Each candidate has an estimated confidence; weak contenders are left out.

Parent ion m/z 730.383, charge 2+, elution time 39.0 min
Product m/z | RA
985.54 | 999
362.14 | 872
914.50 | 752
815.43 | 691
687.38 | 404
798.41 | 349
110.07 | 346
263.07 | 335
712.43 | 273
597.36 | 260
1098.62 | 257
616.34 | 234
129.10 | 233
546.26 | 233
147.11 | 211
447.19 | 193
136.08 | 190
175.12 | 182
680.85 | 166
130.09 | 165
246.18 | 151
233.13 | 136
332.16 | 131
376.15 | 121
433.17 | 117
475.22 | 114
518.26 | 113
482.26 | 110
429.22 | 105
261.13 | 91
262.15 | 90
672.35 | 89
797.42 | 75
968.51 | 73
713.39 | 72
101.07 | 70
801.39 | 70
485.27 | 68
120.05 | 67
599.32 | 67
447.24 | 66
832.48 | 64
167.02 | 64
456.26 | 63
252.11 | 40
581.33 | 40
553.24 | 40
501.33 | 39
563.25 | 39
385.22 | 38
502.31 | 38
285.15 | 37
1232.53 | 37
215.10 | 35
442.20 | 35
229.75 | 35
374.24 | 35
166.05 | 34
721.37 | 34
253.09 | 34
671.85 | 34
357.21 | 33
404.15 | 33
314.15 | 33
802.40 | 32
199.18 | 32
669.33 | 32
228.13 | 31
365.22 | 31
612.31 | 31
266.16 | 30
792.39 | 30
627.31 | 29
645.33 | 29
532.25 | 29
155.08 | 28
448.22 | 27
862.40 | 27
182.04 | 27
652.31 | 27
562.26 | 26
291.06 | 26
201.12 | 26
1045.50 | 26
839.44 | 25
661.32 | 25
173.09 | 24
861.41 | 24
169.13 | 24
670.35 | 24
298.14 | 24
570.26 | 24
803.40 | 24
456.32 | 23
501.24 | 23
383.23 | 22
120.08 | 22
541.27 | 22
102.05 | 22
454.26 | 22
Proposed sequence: VDM[Oxidation]IAVQANQQVK (prob. 0.99)
Explained intensity: 69%; Cleavages seen: 11 of 12; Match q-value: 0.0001; Protein: Uncharacterized protein (VC_0913, Q9KTI9); Neutral mass: 1458.751 Da
Labelled peaks: {"y9": 985.54, "b3": 362.14, "y8": 914.50, "y7": 815.43, "y6": 687.38, "y7-17": 798.41, "int(DM[Oxidation])": 263.07, "y10": 1098.62, "y5": 616.34, "y1-18": 129.10, "b5": 546.26, "y1": 147.11, "int(DM[Oxidation]IA)": 447.19, "y12^2": 680.85, "y1-17": 130.09, "y2": 246.18, "int(M[Oxidation]I-28)": 233.13, "int(M[Oxidation]IA)": 332.16, "int(DM[Oxidation]I)": 376.15, "b4": 475.22, "a5": 518.26, "b5-64": 482.26, "int(M[Oxidation]I)": 261.13, "y9-17": 968.51, "immonium Q": 101.07, "y4-17": 485.27, "y5-17": 599.32, "b6-64": 581.33, "b2": 215.10, "int(QANQ)": 442.20, "y3": 374.24, "precursor-18^2": 721.37, "y3-17": 357.21, "int(QAN)": 314.15, "int(VQ)": 228.13, "b6": 645.33, "y6-17": 670.35, "b3-64": 298.14}

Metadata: The sample material stems from Vibrio cholerae O1 biovar El Tor str. N16961. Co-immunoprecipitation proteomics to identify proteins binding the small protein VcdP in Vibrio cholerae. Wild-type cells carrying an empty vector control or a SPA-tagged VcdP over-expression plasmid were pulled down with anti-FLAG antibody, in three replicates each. Protein cleavage by trypsin. MS instrument: Q Exactive Plus | fragmentation: HCD.